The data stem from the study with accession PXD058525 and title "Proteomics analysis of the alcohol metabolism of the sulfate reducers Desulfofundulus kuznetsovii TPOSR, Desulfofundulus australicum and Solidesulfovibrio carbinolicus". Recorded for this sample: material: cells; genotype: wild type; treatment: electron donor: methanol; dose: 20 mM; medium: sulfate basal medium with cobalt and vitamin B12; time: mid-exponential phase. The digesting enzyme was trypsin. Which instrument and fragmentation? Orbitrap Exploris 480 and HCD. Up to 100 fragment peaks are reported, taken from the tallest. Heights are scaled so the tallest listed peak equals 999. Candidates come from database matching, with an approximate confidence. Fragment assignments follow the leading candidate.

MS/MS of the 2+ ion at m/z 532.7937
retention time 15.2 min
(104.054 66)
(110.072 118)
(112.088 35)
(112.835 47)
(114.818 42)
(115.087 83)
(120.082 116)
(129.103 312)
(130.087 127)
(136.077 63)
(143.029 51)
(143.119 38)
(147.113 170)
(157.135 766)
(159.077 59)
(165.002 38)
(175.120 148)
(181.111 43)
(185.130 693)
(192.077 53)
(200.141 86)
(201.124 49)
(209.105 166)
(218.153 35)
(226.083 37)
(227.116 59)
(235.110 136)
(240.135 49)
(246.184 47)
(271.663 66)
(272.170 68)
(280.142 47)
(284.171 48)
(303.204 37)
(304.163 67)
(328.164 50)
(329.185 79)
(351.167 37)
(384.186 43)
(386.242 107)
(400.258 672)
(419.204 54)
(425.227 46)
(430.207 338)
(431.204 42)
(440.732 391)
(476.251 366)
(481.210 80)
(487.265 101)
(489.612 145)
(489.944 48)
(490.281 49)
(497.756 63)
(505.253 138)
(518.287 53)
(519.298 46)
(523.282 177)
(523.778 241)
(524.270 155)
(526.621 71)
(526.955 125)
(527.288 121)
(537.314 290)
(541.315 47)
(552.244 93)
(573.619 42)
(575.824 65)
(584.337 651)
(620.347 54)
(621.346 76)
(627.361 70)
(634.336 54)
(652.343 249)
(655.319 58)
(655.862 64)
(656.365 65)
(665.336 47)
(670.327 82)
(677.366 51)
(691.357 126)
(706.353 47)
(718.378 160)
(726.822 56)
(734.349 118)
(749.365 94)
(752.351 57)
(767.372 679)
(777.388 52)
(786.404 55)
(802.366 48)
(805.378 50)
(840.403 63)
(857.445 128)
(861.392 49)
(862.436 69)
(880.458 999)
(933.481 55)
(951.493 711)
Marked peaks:
mz,ion
880.458,y8
157.135,a2
951.493,y9
185.130,b2
767.372,y7
400.258,y4
440.732,y8++
476.251,y9++
129.103,y1-H2O
537.314,y5
652.343,y6
147.113,y1
130.087,y1-NH3
110.072,H immonium
749.365,y7-H2O
481.210,int LDDH
933.481,y9-H2O
634.336,y6-H2O
665.336,b6
246.184,y2
384.186,y7++
303.204,y3
Candidate: IALDDHPGVK, 99%
Mods: none
Formula: C47H77N13O15
Calculated monoisotopic mass: 1063.5662 Da
Error: +6.2 ppm
Share of listed intensity explained: 52%
Source protein: sulfate adenylyltransferase (sat, A0A4P6HMC6)
Location: 151-160
Precursor neutral mass: 1063.573 Da
Residues the ladder does not order: none